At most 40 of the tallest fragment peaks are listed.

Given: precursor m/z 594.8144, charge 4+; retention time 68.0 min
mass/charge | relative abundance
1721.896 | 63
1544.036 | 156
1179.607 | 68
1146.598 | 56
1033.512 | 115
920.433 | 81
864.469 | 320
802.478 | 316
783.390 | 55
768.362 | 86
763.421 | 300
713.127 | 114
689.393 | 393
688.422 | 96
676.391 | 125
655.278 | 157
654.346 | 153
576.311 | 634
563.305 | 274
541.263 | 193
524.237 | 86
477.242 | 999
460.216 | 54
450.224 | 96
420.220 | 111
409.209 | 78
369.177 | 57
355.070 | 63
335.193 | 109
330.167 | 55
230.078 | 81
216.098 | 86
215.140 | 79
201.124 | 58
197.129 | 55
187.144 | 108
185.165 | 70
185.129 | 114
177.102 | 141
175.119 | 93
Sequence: ALNDAGISPDKIDEILLVGGSTR + a sodium ion in place of a proton (+21.982 Da) (site open)
Assignment confidence: 40%
Observed mass: 2375.228 Da
Peak annotations: y1 = 175.119 | y4 = 420.220 | y5 = 477.242 | y6 = 576.311 | y7 = 689.393 | y8 = 802.478 | y16 = 1721.896 | b2 = 185.129 | y5-NH3 = 460.216 | int. IS = 201.124 | int. ND = 230.078

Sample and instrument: Experimental condition: organism: Treponema phagedenis; material: cell pellet. The protease used was trypsin. The mass spectrometer was Q Exactive.